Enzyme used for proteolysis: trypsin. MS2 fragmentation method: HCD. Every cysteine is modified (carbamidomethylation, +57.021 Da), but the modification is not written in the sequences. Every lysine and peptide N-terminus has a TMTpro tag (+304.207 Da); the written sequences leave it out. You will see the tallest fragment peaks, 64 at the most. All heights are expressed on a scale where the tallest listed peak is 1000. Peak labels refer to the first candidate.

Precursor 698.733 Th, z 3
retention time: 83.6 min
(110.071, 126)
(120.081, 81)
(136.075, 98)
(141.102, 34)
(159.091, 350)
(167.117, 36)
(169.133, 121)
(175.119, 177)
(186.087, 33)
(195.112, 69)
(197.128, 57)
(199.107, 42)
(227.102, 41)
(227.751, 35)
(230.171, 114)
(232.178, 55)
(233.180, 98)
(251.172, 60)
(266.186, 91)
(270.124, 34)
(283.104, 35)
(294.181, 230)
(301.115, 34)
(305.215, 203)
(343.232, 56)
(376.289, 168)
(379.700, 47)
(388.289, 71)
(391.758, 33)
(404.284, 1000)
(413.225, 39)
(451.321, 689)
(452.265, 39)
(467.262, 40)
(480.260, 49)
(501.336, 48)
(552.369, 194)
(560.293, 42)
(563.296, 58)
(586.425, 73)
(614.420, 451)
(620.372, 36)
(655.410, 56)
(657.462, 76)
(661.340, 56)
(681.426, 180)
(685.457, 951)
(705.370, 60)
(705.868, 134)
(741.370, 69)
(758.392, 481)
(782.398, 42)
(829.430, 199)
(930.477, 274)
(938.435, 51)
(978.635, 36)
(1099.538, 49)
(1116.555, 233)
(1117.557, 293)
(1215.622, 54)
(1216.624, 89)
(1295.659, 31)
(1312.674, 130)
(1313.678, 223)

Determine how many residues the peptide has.
16 residues.

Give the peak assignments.
175.119 y1 +R; 413.225 y3 +TH; 560.293 y4 +F; 661.340 y5 +T; 758.392 y6 +P; 379.700 y6^2; 829.430 y7 +A; 930.477 y8 +T; 1116.555 y9 +W; 1215.622 y10 +V; 1312.674 y11 +P; 705.370 y12^2 +P; 404.284 b1 +V; 501.336 b2 +P; 614.420 b3 +L; 685.457 b4 +A; 978.635 b7 +PPV; 741.370 y6-NH3; 1099.538 y9-NH3; 1295.659 y11-NH3; 376.289 a1; 586.425 a3; 657.462 a4; 167.117 internal-PP-CO; 169.133 internal-PV-CO; 195.112 internal-PP; 197.128 internal-PV; 199.107 internal-PT; 294.181 internal-PPV; 480.260 internal-PPVW; 110.071 Imm-H; 120.081 Imm-F; 159.091 Imm-W; 305.215 whole tag; 1117.557 y9 M+1

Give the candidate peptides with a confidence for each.
1. VPLAPPVWTAPTFTHR: 99%

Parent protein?
TATA box-binding protein-associated factor RNA polymerase I subunit C (TAF1C, Q15572), residues 646 to 661.